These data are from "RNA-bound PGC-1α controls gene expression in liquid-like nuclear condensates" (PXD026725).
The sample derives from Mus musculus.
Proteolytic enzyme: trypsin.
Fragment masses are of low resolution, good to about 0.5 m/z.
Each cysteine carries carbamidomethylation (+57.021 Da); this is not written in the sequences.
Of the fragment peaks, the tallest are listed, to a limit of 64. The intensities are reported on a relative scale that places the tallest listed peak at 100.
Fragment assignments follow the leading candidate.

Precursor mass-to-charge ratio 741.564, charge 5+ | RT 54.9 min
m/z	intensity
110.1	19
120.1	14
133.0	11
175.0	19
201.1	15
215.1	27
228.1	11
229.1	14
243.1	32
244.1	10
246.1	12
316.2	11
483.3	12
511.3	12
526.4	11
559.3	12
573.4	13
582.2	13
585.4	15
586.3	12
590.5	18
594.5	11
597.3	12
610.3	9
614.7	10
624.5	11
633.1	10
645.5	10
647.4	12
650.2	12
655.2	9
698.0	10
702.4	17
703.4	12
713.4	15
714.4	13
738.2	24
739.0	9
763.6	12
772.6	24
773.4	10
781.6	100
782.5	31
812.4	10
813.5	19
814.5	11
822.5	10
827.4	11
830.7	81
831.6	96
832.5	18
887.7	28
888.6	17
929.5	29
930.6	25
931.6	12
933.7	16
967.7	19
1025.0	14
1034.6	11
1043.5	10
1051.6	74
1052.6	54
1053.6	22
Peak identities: y(1)+ +R 175.0 | y(5)+ 713.4 | y(8)+ +PQI 1051.6 | y(8)++ 526.4 | y(13)++ 781.6 | y(16)++ +CLV 967.7 | b(2)+ +IE 243.1 | b(8)+ 827.4 | b(10)+ +SE 1043.5 | b(15)++ 772.6 | a(2)+ 215.1 | y(10)++ or y(16)+++ 645.5 | imm. H 110.1 | y(8)+ isotope 1052.6
Candidates, best first:
1) IESSSSHVSEGQSLDLNCLVSGQTHPQISWHKR (prob. 99%)
Theoretical neutral mass: 3702.7809 Da | Bonds covered: 9 of 32 | Protein match: Basement membrane-specific heparan sulfate proteoglycan core protein (Hspg2, E9PZ16) | Precursor neutral mass: 3702.784 Da | Order not fixed by the main ion series: I1-E2, S3-V8, S9-E10, G11-D15, L16-N17, C18-V20, S21-H25, P26-I28, S29-K32